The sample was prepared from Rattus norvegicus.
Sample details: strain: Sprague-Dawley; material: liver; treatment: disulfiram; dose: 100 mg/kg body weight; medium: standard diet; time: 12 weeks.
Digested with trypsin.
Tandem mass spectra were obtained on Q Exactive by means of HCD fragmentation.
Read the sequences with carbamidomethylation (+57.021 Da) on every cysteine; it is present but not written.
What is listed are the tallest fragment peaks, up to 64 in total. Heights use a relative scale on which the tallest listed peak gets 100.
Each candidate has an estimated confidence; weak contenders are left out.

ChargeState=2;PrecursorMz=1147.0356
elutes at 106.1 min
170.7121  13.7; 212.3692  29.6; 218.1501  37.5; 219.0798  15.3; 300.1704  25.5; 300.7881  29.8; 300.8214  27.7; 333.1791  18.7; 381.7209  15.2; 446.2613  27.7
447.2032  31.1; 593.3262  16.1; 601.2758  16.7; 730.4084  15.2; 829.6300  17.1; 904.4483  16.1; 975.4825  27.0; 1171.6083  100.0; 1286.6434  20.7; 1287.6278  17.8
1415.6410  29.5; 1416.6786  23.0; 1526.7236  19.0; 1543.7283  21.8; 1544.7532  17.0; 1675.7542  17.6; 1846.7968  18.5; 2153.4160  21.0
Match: LWM(ox)ATMQEDPVASSHFIDAK - secure, 98%
Modified residues: oxidation on M3
Formula: C101H153N25O32S2
Monoisotopic mass: 2292.0555 Da
Mass error: +0.5 ppm
Matched intensity: 57%
Cleavages seen: 11 of 19
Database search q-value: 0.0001
Measured neutral mass: 2292.057 Da
Order not fixed by the main ion series: L1-W2, A4-M6, Q7-E8, P10-V11, S13-H15, A19-K20
Assignments:
170.7121  13.7 ?; 212.3692  29.6 ?; 218.1501  37.5 y2; 219.0798  15.3 int(M(ox)A); 300.1704  25.5 b2; 300.7881  29.8 ?; 300.8214  27.7 ?; 333.1791  18.7 y3; 381.7209  15.2 ?; 446.2613  27.7 y4
447.2032  31.1 b3; 593.3262  16.1 y5; 601.2758  16.7 b5-H2O; 730.4084  15.2 ?; 829.6300  17.1 ?; 904.4483  16.1 y8; 975.4825  27.0 y9; 1171.6083  100.0 y11; 1286.6434  20.7 y12; 1287.6278  17.8 ?
1415.6410  29.5 ?; 1416.6786  23.0 ?; 1526.7236  19.0 y14-NH3; 1543.7283  21.8 y14; 1544.7532  17.0 ?; 1675.7542  17.6 ?; 1846.7968  18.5 ?; 2153.4160  21.0 ?